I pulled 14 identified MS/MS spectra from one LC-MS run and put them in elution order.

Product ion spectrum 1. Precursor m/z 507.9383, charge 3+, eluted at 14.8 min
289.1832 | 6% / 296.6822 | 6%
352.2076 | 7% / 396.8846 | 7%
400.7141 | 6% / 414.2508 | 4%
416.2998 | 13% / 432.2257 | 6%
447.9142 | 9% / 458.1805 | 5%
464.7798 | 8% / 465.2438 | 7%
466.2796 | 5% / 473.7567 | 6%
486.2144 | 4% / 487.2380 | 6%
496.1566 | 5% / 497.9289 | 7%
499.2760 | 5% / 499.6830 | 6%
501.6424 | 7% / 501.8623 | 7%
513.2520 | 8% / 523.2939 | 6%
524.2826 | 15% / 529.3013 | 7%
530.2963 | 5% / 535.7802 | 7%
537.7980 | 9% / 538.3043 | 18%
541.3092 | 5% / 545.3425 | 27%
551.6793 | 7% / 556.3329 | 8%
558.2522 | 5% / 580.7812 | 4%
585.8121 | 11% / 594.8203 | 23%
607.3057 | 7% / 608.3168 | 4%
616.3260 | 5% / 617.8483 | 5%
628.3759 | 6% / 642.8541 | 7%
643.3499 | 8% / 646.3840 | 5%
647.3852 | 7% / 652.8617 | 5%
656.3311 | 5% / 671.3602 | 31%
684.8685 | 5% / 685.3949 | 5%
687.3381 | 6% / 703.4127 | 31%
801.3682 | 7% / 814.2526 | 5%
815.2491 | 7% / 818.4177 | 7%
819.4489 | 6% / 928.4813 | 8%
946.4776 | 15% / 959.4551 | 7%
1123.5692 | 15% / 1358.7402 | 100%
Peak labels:
* 416.2998 = y3+
* 545.3425 = y4+
* 646.3840 = y5+
* 703.4127 = y6+
* 352.2076 = y6++
* 946.4776 = y8+
* 473.7567 = y8++
* 537.7980 = y9++
* 594.8203 = y10++
* 396.8846 = y10+++
* 1358.7402 = y12+
* 628.3759 = y5-H2O+
* 685.3949 = y6-H2O+
* 400.7141 = y7-H2O++
* 928.4813 = y8-H2O+
* 465.2438 = y8-NH3++
* 585.8121 = y10-H2O++
* 642.8541 = y11-NH3++
* 671.3602 = y12-NH3++
* 687.3381 = b6-NH3+
* 959.4551 = b9-H2O+
* 643.3499 = y11-NH3++ isotope
Candidates:
  YGLNKQDGTELRK	0.99
Formula: C65H108N20O22; Bonds covered: 8 of 12; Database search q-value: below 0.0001

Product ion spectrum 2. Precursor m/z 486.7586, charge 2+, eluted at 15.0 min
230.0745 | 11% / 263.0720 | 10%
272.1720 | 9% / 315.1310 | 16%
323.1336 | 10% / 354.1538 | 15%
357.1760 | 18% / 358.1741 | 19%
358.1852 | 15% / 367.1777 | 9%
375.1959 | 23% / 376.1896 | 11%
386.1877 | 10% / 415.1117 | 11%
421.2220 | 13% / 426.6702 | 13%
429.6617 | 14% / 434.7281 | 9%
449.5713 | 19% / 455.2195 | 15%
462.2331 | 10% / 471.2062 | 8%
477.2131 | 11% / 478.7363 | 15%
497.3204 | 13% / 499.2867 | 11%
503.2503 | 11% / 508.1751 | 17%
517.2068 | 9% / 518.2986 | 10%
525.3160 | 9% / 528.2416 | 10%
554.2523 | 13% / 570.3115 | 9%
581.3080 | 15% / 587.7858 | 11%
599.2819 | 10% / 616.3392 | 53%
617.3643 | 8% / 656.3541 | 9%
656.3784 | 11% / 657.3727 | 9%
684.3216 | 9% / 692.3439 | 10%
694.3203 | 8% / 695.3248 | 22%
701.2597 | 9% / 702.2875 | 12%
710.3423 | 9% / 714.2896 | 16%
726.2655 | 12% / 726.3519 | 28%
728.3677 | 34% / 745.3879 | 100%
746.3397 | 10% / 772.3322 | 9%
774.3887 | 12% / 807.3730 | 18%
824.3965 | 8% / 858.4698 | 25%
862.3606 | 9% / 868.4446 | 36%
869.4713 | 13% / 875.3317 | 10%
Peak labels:
* 375.1959 = y3+
* 503.2503 = y4+
* 616.3392 = y5+
* 745.3879 = y6+
* 858.4698 = y7+
* 357.1760 = b3+
* 358.1741 = y3-NH3+
* 728.3677 = y6-NH3+
* 421.2220 = y7-NH3++
* 695.3248 = b6-NH3+
Candidates:
  NLELQNNK	0.98
Formula: C40H69N13O15; Bonds covered: 5 of 7; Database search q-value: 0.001

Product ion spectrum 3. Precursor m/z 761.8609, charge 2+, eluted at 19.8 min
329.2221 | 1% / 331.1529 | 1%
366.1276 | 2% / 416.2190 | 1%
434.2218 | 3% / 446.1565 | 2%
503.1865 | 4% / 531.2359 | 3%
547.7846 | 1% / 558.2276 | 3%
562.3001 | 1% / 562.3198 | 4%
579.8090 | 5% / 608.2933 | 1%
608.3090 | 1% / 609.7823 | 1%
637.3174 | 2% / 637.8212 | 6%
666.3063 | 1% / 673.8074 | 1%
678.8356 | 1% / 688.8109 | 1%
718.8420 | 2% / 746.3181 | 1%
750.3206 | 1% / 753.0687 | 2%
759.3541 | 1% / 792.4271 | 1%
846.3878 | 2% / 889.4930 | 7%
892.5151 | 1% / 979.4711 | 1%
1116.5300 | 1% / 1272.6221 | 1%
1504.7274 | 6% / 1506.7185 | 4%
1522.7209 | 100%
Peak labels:
* 434.2218 = y4+
* 562.3198 = y5+
* 889.4930 = y8+
* 1272.6221 = y11+
* 366.1276 = b3+
* 503.1865 = b4+
* 846.3878 = b7+
* 688.8109 = b12++
* 416.2190 = y4-H2O+
* 1522.7209 = precursor+
Candidates:
  SYDHMLVDKSAEK	0.90
Formula: C65H103N17O23S; Bonds covered: 8 of 12; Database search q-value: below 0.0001

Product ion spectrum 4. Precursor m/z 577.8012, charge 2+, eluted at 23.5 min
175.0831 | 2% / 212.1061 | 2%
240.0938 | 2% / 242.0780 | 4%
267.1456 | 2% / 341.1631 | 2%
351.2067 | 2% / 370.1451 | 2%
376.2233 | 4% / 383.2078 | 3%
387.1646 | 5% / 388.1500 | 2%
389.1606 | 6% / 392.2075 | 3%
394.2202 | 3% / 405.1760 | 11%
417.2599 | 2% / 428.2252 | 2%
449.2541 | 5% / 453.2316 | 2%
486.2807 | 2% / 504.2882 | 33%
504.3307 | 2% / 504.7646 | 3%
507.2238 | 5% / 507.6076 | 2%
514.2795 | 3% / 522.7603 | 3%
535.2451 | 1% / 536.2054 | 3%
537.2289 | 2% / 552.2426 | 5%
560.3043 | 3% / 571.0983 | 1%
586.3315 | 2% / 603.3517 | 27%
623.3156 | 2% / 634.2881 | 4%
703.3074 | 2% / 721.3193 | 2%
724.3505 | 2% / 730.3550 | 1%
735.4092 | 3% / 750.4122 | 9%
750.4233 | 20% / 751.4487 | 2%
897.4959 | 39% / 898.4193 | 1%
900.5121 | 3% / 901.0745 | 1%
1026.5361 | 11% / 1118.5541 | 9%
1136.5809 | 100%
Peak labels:
* 417.2599 = y3+
* 504.2882 = y4+
* 603.3517 = y5+
* 750.4233 = y6+
* 897.4959 = y7+
* 449.2541 = y7++
* 1026.5361 = y8+
* 405.1760 = b3+
* 552.2426 = b4+
* 486.2807 = y4-H2O+
* 586.3315 = y5-NH3+
* 504.7646 = y8-H2O++
* 240.0938 = b2-H2O+
* 387.1646 = b3-H2O+
* 388.1500 = b3-NH3+
* 634.2881 = b5-NH3+
* 721.3193 = b6-NH3+
Candidates:
  QEFFVSNKR	0.99
Formula: C52H79N15O15; Bonds covered: 6 of 8; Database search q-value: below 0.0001

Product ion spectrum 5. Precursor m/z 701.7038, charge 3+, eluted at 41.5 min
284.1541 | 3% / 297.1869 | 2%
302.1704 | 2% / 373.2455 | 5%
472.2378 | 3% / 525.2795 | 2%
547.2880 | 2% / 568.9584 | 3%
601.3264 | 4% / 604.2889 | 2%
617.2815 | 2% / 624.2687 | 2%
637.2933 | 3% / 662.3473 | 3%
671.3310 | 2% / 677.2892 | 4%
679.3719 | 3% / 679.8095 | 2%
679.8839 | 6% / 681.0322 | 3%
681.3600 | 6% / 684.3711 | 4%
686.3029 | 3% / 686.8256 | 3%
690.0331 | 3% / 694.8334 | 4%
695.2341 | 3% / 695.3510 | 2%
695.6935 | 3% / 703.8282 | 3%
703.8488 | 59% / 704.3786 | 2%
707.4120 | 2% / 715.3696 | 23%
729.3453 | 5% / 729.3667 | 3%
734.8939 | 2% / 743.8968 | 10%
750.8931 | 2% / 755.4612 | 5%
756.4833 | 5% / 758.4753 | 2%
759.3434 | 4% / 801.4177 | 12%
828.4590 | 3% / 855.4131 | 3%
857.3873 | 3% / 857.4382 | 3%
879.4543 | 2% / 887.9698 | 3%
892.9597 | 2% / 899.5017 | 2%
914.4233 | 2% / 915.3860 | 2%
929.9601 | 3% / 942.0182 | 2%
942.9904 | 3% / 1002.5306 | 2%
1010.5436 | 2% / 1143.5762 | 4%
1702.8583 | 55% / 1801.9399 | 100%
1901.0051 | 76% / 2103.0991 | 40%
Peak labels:
* 755.4612 = y7+
* 679.3719 = y12++
* 743.8968 = y13++
* 801.4177 = y14++
* 1702.8583 = y15+
* 1801.9399 = y16+
* 1901.0051 = y17+
* 302.1704 = b3+
* 734.8939 = y13-H2O++
* 892.9597 = y16-NH3++
* 695.6935 = precursor-H2O+++
* 2103.0991 = precursor+
Candidates:
  TTVVTDEHSYSKPELAVVK	0.90
Formula: C93H151N23O32; Bonds covered: 7 of 18; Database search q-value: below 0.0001

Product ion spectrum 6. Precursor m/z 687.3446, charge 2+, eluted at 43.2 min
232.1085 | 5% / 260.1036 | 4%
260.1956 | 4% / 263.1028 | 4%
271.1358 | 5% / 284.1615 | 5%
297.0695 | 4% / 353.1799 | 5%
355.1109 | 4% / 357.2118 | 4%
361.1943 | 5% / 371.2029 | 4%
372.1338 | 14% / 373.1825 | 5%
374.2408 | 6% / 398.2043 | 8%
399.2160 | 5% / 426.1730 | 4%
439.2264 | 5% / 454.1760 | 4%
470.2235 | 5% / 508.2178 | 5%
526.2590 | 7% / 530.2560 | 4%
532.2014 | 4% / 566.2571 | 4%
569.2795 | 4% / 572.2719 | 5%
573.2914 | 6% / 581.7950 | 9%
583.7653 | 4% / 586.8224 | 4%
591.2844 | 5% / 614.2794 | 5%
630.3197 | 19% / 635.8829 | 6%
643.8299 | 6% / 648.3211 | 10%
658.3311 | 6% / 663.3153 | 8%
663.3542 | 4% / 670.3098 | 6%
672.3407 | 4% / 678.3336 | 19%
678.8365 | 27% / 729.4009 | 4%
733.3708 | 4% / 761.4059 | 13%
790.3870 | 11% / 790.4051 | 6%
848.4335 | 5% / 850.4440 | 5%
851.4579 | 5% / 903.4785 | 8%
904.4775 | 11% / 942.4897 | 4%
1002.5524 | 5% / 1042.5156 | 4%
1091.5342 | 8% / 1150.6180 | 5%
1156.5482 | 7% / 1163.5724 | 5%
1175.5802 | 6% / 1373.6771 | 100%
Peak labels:
* 260.1956 = y2+
* 374.2408 = y3+
* 790.3870 = y7+
* 903.4785 = y8+
* 1002.5524 = y9+
* 581.7950 = y10++
* 630.3197 = y11++
* 372.1338 = b3+
* 357.2118 = y3-NH3+
* 658.3311 = y6-NH3+
* 355.1109 = b3-NH3+
* 454.1760 = b4-NH3+
* 678.3336 = precursor-H2O++
* 678.8365 = precursor-NH3++
* 1373.6771 = precursor+
Candidates:
  NPC[+57.0215]VIDETANLK	0.99
Formula: C57H96N16O21S; Bonds covered: 7 of 11; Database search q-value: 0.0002

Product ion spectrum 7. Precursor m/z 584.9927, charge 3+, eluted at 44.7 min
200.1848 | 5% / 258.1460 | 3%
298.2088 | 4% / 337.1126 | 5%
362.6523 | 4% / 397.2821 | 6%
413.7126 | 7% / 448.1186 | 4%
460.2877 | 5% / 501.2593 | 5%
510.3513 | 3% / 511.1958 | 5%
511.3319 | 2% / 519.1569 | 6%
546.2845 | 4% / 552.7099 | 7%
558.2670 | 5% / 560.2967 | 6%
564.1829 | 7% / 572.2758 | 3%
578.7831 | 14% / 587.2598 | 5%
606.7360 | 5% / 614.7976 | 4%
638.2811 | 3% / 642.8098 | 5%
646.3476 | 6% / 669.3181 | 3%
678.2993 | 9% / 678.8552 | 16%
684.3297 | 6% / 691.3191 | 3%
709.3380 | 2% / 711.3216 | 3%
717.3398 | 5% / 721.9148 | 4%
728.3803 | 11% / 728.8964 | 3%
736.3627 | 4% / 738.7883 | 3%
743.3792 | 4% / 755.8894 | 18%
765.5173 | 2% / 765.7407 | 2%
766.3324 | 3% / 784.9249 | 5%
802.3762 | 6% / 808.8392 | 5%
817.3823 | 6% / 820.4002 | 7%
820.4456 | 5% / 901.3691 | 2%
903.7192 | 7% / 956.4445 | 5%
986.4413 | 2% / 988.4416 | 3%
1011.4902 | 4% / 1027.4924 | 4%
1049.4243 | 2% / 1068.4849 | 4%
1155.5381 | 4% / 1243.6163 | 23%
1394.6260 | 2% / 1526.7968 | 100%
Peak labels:
* 1243.6163 = y10+
* 678.8552 = y11++
* 728.3803 = y12++
* 1526.7968 = y13+
* 820.4456 = y14++
* 298.2088 = b3+
* 397.2821 = b4+
Candidates:
  LLAVINSQEHFEKPK	0.90
Formula: C80H129N21O23; Bonds covered: 5 of 14; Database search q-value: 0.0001

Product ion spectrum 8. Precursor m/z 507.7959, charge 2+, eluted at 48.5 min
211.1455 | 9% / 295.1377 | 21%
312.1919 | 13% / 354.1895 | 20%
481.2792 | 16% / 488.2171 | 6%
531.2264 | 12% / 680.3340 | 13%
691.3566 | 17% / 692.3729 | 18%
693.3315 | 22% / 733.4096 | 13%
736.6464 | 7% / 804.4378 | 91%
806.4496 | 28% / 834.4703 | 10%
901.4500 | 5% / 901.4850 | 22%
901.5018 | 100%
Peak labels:
* 691.3566 = y7+
* 804.4378 = y8+
* 901.5018 = y9+
* 211.1455 = b2+
Candidates:
  LPLSDIASAK	0.90
Formula: C45H79N11O15; Bonds covered: 3 of 9; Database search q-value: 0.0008

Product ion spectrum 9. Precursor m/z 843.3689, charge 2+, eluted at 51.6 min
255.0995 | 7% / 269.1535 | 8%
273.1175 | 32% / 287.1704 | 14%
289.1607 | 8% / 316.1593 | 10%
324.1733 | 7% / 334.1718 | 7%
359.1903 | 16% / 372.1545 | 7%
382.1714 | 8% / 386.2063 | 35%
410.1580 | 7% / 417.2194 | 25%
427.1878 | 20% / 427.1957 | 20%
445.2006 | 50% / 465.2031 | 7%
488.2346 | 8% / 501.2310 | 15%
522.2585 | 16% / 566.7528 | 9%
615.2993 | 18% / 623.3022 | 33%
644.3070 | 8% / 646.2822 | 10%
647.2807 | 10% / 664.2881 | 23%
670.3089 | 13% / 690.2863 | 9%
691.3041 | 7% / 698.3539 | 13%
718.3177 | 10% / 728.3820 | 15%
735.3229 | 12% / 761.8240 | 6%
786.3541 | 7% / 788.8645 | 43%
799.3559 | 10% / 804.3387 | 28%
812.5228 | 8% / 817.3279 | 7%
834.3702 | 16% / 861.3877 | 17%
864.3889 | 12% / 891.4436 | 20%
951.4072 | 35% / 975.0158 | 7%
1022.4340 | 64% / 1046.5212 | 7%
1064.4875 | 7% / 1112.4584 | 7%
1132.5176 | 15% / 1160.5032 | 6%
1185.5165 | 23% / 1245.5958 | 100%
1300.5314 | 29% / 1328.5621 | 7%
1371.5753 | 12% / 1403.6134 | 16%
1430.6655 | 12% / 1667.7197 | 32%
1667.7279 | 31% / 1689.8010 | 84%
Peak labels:
* 359.1903 = y3+
* 488.2346 = y4+
* 690.2863 = y6+
* 804.3387 = y7+
* 951.4072 = y8+
* 1022.4340 = y9+
* 1185.5165 = y10+
* 1300.5314 = y11+
* 1371.5753 = y12+
* 786.3541 = y14++
* 386.2063 = b5+
* 501.2310 = b6+
* 664.2881 = b7+
* 735.3229 = b8+
* 646.2822 = b7-H2O+
* 864.3889 = b9-H2O+
* 834.3702 = precursor-H2O++
Candidates:
  GGSIADYAFNDSEPDK	0.99
Formula: C72H104N18O29; Bonds covered: 10 of 15; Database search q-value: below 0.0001

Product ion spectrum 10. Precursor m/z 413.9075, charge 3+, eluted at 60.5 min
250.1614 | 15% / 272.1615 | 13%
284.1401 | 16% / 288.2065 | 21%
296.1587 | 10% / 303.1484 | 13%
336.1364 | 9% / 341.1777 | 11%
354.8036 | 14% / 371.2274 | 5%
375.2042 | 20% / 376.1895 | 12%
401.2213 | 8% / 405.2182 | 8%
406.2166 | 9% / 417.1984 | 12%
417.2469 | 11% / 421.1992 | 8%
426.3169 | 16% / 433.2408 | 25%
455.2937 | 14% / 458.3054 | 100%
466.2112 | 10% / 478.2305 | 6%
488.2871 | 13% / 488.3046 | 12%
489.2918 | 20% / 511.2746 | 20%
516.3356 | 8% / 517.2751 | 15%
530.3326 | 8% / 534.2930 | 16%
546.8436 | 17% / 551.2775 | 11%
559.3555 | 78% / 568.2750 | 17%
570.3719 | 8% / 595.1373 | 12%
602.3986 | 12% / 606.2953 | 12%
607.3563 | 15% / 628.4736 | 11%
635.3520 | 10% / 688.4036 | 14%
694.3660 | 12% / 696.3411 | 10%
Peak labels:
* 288.2065 = y2+
* 458.3054 = y4+
* 559.3555 = y5+
* 534.2930 = b4+
* 341.1777 = b5++
* 688.4036 = y6-H2O+
* 517.2751 = b4-NH3+
* 272.1615 = TGI internal
Candidates:
  EKYIFTGIIR	0.90
Formula: C59H94N14O15; Bonds covered: 4 of 9; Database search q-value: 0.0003

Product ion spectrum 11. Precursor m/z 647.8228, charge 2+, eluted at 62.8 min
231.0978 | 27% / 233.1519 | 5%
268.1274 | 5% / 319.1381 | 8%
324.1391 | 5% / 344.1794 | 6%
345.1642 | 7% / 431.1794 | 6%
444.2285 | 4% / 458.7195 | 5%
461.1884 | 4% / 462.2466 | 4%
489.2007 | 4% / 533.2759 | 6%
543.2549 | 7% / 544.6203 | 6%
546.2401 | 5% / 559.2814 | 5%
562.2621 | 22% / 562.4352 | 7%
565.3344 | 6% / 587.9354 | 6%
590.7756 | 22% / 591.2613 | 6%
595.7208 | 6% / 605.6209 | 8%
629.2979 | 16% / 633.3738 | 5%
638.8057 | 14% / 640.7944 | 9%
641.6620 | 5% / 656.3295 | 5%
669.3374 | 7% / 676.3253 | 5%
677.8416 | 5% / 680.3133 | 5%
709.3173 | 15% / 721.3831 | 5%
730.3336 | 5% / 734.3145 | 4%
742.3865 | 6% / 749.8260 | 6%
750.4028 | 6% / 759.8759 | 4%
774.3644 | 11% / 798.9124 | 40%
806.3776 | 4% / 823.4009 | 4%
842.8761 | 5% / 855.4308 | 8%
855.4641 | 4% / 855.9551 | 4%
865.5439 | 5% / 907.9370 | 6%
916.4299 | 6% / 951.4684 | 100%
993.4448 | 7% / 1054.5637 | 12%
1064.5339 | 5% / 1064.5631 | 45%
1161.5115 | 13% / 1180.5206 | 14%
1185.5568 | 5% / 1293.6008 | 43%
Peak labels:
* 669.3374 = y6+
* 951.4684 = y9+
* 1064.5631 = y10+
* 231.0978 = b2+
* 344.1794 = b3+
* 319.1381 = FGN internal
Candidates:
  TELPANFFGNGK	0.90
Formula: C59H87N15O18; Bonds covered: 3 of 11; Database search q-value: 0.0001

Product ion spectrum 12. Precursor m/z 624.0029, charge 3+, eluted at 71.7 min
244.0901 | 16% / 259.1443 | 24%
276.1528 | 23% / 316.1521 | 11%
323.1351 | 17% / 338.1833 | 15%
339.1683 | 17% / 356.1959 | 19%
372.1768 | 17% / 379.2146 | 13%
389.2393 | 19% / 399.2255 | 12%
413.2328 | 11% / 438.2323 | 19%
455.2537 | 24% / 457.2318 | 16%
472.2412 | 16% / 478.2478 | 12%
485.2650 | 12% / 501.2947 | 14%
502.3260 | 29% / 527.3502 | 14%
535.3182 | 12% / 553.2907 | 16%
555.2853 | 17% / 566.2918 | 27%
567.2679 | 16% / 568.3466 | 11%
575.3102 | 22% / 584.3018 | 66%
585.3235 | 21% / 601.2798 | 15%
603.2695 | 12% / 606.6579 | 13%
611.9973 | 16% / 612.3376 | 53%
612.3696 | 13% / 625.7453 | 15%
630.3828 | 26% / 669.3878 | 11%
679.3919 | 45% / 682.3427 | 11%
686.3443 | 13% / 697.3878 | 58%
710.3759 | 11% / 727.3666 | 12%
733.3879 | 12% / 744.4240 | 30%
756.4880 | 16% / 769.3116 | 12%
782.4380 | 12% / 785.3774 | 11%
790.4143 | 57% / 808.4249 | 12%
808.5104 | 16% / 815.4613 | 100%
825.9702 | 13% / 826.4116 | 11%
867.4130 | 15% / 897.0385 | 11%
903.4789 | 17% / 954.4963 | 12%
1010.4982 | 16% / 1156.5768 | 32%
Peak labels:
* 276.1528 = y2+
* 389.2393 = y3+
* 502.3260 = y4+
* 630.3828 = y5+
* 744.4240 = y6+
* 815.4613 = y7+
* 356.1959 = b3+
* 455.2537 = b4+
* 584.3018 = b5+
* 697.3878 = b6+
* 954.4963 = b8+
* 612.3696 = y5-H2O+
* 399.2255 = y7-H2O++
* 1156.5768 = y10-NH3+
* 338.1833 = b3-H2O+
* 339.1683 = b3-NH3+
* 438.2323 = b4-NH3+
* 566.2918 = b5-H2O+
* 567.2679 = b5-NH3+
* 808.4249 = b7-H2O+
* 669.3878 = a6+
* 372.1768 = ELE internal
* 472.2412 = LEQT internal
Candidates:
  QINVELEQTANQLIEK	0.99
Formula: C80H136N22O29; Bonds covered: 11 of 15; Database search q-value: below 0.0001

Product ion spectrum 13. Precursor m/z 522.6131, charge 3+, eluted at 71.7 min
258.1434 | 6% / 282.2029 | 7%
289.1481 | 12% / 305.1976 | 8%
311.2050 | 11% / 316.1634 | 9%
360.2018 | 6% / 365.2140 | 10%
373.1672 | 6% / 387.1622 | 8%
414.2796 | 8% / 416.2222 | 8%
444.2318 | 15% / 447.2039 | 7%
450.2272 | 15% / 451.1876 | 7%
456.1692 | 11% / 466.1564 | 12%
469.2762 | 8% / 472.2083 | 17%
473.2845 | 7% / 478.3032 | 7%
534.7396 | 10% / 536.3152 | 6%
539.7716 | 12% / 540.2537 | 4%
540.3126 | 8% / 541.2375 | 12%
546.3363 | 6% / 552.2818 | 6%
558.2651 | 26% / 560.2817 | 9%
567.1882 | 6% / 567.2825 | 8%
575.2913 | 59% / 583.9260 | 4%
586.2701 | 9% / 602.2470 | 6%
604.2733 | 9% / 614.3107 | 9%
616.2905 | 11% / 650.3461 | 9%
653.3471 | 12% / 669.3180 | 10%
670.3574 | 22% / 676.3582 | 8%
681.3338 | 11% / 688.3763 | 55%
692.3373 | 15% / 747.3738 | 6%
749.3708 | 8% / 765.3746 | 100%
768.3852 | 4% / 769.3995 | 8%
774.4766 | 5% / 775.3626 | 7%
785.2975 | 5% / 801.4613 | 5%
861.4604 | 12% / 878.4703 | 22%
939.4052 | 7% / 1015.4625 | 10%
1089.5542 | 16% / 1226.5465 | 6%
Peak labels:
* 365.2140 = y3+
* 478.3032 = y4+
* 650.3461 = y6+
* 765.3746 = y7+
* 878.4703 = y8+
* 575.2913 = b5+
* 688.3763 = b6+
* 801.4613 = b7+
* 747.3738 = y7-H2O+
* 316.1634 = b3-NH3+
* 444.2318 = b4-NH3+
* 558.2651 = b5-NH3+
* 670.3574 = b6-H2O+
* 450.2272 = b8-NH3++
* 305.1976 = a3+
* 469.2762 = QNLL internal
Candidates:
  KGFQNLLDDGIAFK	0.90
Formula: C72H112N18O21; Bonds covered: 6 of 13; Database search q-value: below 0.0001

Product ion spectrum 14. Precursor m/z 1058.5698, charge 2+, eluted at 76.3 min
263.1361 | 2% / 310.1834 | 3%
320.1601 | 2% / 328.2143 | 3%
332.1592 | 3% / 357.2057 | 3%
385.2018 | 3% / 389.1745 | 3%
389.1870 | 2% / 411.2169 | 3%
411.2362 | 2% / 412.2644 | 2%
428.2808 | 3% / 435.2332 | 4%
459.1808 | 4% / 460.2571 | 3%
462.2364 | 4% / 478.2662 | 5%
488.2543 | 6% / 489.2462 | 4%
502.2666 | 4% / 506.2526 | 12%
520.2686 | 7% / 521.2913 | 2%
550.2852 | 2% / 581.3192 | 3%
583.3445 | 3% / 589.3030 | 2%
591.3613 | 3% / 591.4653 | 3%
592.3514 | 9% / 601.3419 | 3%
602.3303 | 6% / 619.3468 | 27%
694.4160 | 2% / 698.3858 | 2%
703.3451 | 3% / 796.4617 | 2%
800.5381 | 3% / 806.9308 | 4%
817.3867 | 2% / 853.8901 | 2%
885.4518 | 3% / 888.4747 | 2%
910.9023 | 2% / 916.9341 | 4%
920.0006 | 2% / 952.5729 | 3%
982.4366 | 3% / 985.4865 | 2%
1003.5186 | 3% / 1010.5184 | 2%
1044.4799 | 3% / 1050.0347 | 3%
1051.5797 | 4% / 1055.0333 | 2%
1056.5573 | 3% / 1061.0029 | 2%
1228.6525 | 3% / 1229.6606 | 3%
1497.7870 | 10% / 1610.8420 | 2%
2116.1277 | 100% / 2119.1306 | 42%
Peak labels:
* 411.2169 = y3+
* 581.3192 = y5+
* 694.4160 = y6+
* 1228.6525 = y11+
* 1497.7870 = y14+
* 1610.8420 = y15+
* 263.1361 = b2+
* 320.1601 = b3+
* 506.2526 = b5+
* 619.3468 = b6+
* 888.4747 = b9+
* 389.1870 = b4-H2O+
* 488.2543 = b5-H2O+
* 601.3419 = b6-H2O+
* 698.3858 = b7-H2O+
* 985.4865 = b10-NH3+
* 478.2662 = a5+
* 1050.0347 = precursor-NH3++
* 2116.1277 = precursor+
* 1229.6606 = y11+ isotope
Candidates:
  YVGSVLPTANYGVTLGLTYK	0.90
Formula: C99H154N22O29; Bonds covered: 8 of 19; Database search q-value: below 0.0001

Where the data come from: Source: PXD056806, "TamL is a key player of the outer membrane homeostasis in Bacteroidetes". Sample origin: Flavobacterium johnsoniae. Sample details: medium: CYE medium. Protease used: trypsin. Spectrometer: timsTOF Pro.